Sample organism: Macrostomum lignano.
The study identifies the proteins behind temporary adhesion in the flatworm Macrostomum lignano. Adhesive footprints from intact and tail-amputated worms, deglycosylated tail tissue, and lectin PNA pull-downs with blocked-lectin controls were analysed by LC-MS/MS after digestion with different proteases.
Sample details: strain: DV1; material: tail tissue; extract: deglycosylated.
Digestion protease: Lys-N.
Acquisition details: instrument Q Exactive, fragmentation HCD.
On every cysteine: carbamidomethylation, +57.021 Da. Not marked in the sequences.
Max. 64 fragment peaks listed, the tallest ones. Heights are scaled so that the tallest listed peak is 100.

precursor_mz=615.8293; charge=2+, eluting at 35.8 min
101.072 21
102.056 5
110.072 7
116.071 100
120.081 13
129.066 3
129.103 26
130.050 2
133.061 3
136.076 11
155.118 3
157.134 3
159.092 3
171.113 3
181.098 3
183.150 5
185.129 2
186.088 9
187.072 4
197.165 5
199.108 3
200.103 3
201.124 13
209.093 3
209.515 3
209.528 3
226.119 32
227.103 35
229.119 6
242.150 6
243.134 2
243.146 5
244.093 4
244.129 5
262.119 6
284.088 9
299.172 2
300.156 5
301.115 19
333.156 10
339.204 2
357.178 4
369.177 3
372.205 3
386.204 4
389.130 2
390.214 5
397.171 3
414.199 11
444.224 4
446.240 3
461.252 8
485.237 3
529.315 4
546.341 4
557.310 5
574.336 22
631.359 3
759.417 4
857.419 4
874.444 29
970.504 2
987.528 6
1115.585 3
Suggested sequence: KNFAIGQDIQP
Reliability: 99%
Chemical formula: C55H87N15O17 | Calculated monoisotopic mass: 1229.6404 Da | Precursor neutral mass: 1229.644 Da
Annotation: 116.071 -> y1, 244.129 -> y2, 243.146 -> b2, 390.214 -> b3, 461.252 -> b4, 574.336 -> b5, 631.359 -> b6, 759.417 -> b7, 874.444 -> b8, 987.528 -> b9, 1115.585 -> b10, 227.103 -> y2-NH3, 339.204 -> y3-H2O, 226.119 -> b2-NH3, 372.205 -> b3-H2O, 444.224 -> b4-NH3, 557.310 -> b5-NH3, 857.419 -> b8-NH3, 970.504 -> b9-NH3, 546.341 -> a5, 157.134 -> internal-AI-CO, 171.113 -> internal-IG, 185.129 -> internal-AI, 186.088 -> internal-GQ, 201.124 -> internal-DI-CO, 229.119 -> internal-DI, 242.150 -> internal-IQ, 244.093 -> internal-QD, 262.119 -> internal-NF, 299.172 -> internal-IGQ, 301.115 -> internal-GQD, 333.156 -> internal-NFA, 357.178 -> internal-QDI, 414.199 -> internal-IGQD, 446.240 -> internal-NFAI, 485.237 -> internal-QDIQ, 101.072 -> immonium Q, 120.081 -> immonium F